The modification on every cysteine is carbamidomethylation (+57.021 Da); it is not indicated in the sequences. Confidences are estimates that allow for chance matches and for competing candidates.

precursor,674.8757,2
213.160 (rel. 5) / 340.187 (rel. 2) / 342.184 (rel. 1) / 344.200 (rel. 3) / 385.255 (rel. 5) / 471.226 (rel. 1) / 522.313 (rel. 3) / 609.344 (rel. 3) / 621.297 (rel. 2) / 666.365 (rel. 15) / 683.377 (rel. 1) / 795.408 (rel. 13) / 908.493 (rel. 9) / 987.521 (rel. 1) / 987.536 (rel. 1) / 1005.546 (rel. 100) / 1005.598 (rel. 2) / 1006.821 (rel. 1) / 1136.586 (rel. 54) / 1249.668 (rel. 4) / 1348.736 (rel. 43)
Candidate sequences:
1. VIMPLEGSHPLR (almost certain, 99%)
Modified residues: none | Matched intensity: 98% | Bonds covered: 9 of 11 | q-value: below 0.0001 | Source protein: OsmC family protein (Amuc_1538, B2ULH2) | Protein positions: 96-107 | Taxon: Akkermansia muciniphila
Marked peaks: y3 at 385.26 | y4 at 522.31 | y5 at 609.34 | y6 at 666.37 | y7 at 795.41 | y8 at 908.49 | y9 at 1005.55 | y10 at 1136.59 | y11 at 1249.67 | b2 at 213.16 | b3 at 344.20 | b6 at 683.38 | y9-H2O at 987.54 | precursor at 1348.74 | internal PLE at 340.19 | internal IMP at 342.18 | internal MPLE at 471.23 | internal PLEGSH at 621.30

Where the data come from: Origin (species): Akkermansia muciniphila ATCC BAA-835. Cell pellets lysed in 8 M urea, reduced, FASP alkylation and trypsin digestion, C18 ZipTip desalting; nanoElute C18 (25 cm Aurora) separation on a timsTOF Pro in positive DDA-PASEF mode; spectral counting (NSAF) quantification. Sample conditions: strain: ATCC BAA-835; treatment: monoculture; medium: BHI base medium; material: cell pellet; time: 24 h. The protease here was trypsin. The measurements were made on timsTOF Pro.